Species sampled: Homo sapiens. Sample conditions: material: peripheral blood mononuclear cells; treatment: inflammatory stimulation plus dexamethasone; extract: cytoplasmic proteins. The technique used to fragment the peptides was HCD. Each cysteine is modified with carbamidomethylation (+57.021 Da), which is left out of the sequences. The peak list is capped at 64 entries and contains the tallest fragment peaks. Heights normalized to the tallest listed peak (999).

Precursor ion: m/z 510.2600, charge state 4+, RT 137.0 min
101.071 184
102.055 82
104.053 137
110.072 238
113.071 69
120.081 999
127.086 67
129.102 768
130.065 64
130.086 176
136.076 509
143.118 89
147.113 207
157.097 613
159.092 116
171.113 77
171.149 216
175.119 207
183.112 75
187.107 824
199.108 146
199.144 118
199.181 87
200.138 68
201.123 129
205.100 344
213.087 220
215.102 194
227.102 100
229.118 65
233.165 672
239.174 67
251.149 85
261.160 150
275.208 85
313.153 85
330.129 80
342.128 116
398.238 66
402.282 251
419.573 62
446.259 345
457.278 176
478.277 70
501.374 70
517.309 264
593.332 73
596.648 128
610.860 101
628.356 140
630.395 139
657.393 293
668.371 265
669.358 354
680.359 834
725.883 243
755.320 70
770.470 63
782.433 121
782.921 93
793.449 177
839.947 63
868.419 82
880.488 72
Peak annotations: imm. Y 136.076, a2 205.100, y1 175.119, imm. Q 101.071, imm. M 104.053, imm. E 102.055
What it could be: {"TMQNLNDRLASYLENVR at M+1": "40%"}
Precursor neutral mass: 2037.011 Da (M+1 peak)